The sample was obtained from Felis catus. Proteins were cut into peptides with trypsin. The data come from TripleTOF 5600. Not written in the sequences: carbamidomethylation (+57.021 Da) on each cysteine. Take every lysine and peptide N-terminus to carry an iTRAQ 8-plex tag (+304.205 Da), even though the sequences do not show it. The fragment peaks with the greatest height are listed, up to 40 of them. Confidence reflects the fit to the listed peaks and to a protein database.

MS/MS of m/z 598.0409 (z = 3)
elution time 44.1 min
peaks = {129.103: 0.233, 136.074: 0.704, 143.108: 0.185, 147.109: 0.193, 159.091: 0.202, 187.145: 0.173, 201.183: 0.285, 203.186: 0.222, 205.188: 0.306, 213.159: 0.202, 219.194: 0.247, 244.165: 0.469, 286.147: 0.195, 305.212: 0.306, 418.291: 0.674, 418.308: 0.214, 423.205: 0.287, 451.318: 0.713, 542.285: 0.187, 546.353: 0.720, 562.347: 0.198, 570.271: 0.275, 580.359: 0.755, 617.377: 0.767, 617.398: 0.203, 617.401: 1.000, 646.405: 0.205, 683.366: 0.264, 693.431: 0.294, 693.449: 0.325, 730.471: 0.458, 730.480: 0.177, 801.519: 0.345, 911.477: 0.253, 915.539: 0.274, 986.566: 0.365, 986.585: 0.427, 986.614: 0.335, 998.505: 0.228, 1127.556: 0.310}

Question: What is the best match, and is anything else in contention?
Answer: LQALANALLEK
Chance of being right: 0.99

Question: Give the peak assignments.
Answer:
y1 451.318
y2 580.359
y3 693.449
b1 418.291
b2 546.353
b3 617.398
b4 730.480
b5 801.519
b6 915.539
b7 986.585
y2-H2O 562.347
cleaved tag 305.212

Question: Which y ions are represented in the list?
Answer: y1, y2 and y3.

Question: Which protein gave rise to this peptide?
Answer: AAA+ ATPase domain-containing protein (SPG7, A0ABI7VR25), residues 744 to 754.

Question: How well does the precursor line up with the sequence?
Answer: Since the calculated m/z is 598.0433, the error works out to -3.9 ppm.

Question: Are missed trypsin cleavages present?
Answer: No, none.